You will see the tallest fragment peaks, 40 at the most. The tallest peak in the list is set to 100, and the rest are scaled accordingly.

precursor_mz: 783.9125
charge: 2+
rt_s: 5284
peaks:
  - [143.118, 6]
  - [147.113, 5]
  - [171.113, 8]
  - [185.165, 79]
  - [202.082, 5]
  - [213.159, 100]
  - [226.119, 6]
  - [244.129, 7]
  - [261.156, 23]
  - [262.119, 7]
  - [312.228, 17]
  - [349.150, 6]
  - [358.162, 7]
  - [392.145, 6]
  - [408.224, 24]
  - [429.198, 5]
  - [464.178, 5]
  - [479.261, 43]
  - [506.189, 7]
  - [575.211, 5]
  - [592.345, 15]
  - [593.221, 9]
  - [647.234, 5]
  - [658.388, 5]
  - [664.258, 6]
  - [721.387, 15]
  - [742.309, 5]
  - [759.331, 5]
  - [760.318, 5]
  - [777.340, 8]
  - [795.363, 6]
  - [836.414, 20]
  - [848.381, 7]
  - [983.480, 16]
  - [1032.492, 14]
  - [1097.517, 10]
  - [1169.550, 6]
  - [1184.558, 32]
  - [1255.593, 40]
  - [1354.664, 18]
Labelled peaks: y1 +K at 147.113; y2 +N at 261.156; y3 +F at 408.224; y4 +A at 479.261; y5 +I at 592.345; y6 +E at 721.387; y7 +D at 836.414; y8 +F at 983.480; y9 +N at 1097.517; y10 +S at 1184.558; y11 +A at 1255.593; y12 +V at 1354.664; b2 +VL at 213.159; b3 +V at 312.228; y2-NH3 at 244.129; a2 at 185.165; internal VA-CO at 143.118; internal VA at 171.113; internal SN at 202.082; internal NF at 262.119; internal SNF at 349.150; internal DEI at 358.162; internal FDE at 392.145; internal DEIA at 429.198; internal SNFD at 464.178; internal NFDE at 506.189
Candidate sequences: {"VLVASNFDEIAFNK": "99%"}
Calculated mass: 1565.8090 Da
Matched intensity: 85%
Bond coverage: 12 of 13
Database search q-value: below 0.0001
Source protein: protein disulfide-isomerase (g.27570, A0A1B6G600)
Location: 103-116

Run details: Protease: trypsin. The peptides were measured on Orbitrap Fusion Lumos.